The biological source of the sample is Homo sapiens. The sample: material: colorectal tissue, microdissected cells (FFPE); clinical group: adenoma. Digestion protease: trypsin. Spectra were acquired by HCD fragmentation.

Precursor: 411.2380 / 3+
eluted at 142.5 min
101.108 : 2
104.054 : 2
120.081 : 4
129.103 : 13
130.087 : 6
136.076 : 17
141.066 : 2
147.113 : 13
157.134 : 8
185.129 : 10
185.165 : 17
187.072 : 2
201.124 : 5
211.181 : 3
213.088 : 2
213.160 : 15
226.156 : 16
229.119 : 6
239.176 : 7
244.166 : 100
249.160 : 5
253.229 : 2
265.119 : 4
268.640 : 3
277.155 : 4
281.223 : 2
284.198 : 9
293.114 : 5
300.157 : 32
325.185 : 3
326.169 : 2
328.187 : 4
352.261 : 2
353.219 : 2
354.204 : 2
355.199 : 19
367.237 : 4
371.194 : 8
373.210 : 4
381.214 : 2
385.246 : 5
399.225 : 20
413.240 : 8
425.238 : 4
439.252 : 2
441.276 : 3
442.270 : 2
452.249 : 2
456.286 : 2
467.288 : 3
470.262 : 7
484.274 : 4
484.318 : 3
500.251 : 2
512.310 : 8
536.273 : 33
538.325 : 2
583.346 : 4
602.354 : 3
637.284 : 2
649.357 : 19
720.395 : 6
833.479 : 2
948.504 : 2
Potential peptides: {"VLADLAIYEPK": "99%"}
Mods: none
Bonds covered: 9 of 10
From protein: Large ribosomal subunit protein bL20m (MRPL20, Q9BYC9)
Species: Homo sapiens
Residues the ladder does not order: V1-L2
Peak labels: 147.113 [y1]; 244.166 [y2]; 373.210 [y3]; 536.273 [y4]; 268.640 [y4++]; 649.357 [y5]; 325.185 [y5++]; 720.395 [y6]; 833.479 [y7]; 948.504 [y8]; 213.160 [b2]; 284.198 [b3]; 399.225 [b4]; 512.310 [b5]; 583.346 [b6]; 129.103 [y1-H2O]; 130.087 [y1-NH3]; 226.156 [y2-H2O]; 355.199 [y3-H2O]; 381.214 [b4-H2O]; 185.165 [a2]; 484.318 [a5]; 157.134 [internal-LA-CO]; 185.129 [internal-LA]; 187.072 [internal-AD]; 201.124 [internal-DL-CO]; 229.119 [internal-DL]; 249.160 [internal-IY-CO]; 265.119 [internal-YE-CO]; 277.155 [internal-IY]; 293.114 [internal-YE]; 300.157 [internal-LAD]; 371.194 [internal-ADLA]; 413.240 [internal-LADL]; 101.108 [immonium K]; 136.076 [immonium Y]